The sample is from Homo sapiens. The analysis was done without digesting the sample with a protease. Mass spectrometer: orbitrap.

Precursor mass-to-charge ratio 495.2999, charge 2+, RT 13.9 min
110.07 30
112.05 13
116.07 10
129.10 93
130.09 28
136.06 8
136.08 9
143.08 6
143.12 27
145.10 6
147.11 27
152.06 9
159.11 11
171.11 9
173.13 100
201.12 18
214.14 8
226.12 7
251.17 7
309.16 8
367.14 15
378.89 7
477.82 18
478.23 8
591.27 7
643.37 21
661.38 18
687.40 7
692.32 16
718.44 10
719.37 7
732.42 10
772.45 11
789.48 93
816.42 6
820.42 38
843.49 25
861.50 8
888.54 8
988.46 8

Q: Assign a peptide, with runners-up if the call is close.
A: TVAGRMVKK
Est. probability: 99%
Lower-ranked matches: none

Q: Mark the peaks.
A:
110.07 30 n/a
112.05 13 n/a
116.07 10 n/a
129.10 93 y1-H2O
130.09 28 y1-NH3
136.06 8 n/a
136.08 9 n/a
143.08 6 n/a
143.12 27 int(VA-CO)
145.10 6 n/a
147.11 27 y1
152.06 9 n/a
159.11 11 n/a
171.11 9 int(VA)
173.13 100 a2
201.12 18 b2
214.14 8 n/a
226.12 7 n/a
251.17 7 n/a
309.16 8 n/a
367.14 15 n/a
378.89 7 n/a
477.82 18 n/a
478.23 8 n/a
591.27 7 n/a
643.37 21 n/a
661.38 18 n/a
687.40 7 n/a
692.32 16 n/a
718.44 10 y6
719.37 7 n/a
732.42 10 n/a
772.45 11 y7-NH3
789.48 93 y7
816.42 6 n/a
820.42 38 n/a
843.49 25 b8
861.50 8 n/a
888.54 8 y8
988.46 8 n/a

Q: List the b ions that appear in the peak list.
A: b2 and b8.

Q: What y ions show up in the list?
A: y1, y6, y7 and y8.